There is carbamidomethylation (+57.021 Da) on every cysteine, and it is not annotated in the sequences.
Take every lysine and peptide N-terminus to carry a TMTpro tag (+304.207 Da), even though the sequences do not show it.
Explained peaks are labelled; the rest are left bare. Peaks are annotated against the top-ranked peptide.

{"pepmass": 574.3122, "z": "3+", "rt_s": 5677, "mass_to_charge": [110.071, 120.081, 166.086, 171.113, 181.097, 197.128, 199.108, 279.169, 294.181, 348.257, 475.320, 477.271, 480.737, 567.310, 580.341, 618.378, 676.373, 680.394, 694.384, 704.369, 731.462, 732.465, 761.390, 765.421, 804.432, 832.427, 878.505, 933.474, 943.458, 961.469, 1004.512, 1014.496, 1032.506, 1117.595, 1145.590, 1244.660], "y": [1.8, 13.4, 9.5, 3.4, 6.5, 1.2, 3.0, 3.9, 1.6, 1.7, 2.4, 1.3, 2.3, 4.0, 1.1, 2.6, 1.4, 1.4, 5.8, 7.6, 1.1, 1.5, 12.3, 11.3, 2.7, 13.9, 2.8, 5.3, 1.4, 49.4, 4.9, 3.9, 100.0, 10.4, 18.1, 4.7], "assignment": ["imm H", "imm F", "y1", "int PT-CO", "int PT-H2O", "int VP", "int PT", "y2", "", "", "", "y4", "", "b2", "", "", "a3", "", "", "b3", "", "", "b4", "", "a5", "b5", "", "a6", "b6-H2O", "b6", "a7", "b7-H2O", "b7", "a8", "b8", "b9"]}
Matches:
- FDHGAEAIVPTLF - 0.99
Mods: only the fixed ones
Chemical formula: C75[13C]7H122N16[15N]2O22
Calculated mass: 1719.9157 Da
Share of listed intensity explained: 89%
Bond coverage: 10 of 12
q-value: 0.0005
Taxon: Rattus norvegicus
Measured neutral mass: 1719.915 Da

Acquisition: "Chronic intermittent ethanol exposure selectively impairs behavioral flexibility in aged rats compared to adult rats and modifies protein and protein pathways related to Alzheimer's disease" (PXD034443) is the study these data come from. The sample material stems from Rattus norvegicus. Conditions of this sample: material: hippocampus; time: aged (70 weeks old at start); tmt mix: ethanol gavage and water gavage rats; fraction: 4. Proteins were subjected to digestion with trypsin. MS/MS acquired on Q Exactive HF.